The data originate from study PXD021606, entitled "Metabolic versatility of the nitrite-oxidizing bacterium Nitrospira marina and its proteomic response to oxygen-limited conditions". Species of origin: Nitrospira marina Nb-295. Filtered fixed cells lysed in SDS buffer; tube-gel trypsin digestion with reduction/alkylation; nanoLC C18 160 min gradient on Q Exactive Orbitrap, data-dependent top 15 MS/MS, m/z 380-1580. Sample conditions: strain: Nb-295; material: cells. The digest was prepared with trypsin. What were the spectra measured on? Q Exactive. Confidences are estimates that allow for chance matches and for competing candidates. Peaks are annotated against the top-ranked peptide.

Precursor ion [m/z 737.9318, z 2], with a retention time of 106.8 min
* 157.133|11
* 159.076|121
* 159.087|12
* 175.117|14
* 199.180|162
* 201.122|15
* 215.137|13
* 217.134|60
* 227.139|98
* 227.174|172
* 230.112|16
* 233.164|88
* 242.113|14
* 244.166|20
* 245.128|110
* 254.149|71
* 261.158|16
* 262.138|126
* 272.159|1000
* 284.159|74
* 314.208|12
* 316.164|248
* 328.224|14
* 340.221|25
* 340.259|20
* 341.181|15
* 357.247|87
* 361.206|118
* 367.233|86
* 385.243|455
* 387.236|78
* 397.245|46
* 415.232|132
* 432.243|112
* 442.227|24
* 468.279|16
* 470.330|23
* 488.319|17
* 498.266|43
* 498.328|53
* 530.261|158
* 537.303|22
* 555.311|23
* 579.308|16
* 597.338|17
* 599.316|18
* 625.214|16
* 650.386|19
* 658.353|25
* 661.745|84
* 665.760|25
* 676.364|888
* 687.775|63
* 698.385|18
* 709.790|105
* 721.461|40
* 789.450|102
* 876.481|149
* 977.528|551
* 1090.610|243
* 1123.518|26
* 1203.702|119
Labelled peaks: 244.166: y2, 977.528: y8, 1090.610: y9, 215.137: b2, 314.208: b3, 385.243: b4, 498.328: b5, 789.450: b7, 227.139: y2-NH3, 442.227: y4-H2O, 555.311: y5-H2O, 537.303: y9-NH3^2, 367.233: b4-H2O, 357.247: a4, 470.330: a5, 254.149: internal-TVA-H2O, 272.159: internal-TVA
Top candidate: LTVALQYLLDTPK (prob. 0.98)
Chemical formula: C69H115N15O20
Precursor error: +3.2 ppm
Backbone bonds with an ion: 6 of 12
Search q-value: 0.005
Protein match: 1-deoxy-D-xylulose-5-phosphate synthase (dxs, D8PBM6)
Location: 52-64
Observed mass: 1473.849 Da
Peptide ends: one end was not made by the enzyme
Order not fixed by the main ion series: L1-T2, Q6-Y7, L8-T11, P12-K13